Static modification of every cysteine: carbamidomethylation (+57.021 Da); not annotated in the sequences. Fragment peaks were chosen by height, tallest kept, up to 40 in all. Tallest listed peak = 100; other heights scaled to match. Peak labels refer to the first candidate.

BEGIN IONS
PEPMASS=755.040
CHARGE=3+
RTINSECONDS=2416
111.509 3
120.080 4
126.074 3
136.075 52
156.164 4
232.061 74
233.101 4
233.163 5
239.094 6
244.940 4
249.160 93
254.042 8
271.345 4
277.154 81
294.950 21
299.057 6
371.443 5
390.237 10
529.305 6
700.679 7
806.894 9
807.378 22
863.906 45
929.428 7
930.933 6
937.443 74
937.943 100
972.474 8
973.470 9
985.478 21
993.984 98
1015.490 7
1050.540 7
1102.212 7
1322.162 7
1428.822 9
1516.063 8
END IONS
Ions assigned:
| m/z | ion |
|---|---|
| 529.305 | y4 |
| 972.474 | y9 |
| 806.894 | y15++ |
| 863.906 | y16++ |
| 937.443 | y17++ |
| 993.984 | y18++ |
| 1050.540 | y19++ |
| 277.154 | b2 |
| 390.237 | b3 |
| 985.478 | b18-H2O++ |
| 249.160 | a2 |
| 120.080 | imm F |
| 136.075 | imm Y |
| 937.943 | y17++ 13C |
| 973.470 | y9 13C |
Assignment: YLLFNGQRPSDGSSPDRPEK [0.90]
Modified residues: none
Elemental formula: C98H151N29O33
Share of listed intensity explained: 73%
Cleavages seen: 7 of 19
Protein: Protein APCDD1 (APCDD1, Q8J025)
Protein positions: 435-454
Taxon: Homo sapiens
Measured neutral mass: 2262.098 Da
Order not shown by the fragments: G6-D11, G12-D16, R17-K20

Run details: Taxonomy: Homo sapiens. The proteins were cleaved with trypsin. Fragmentation was carried out by HCD.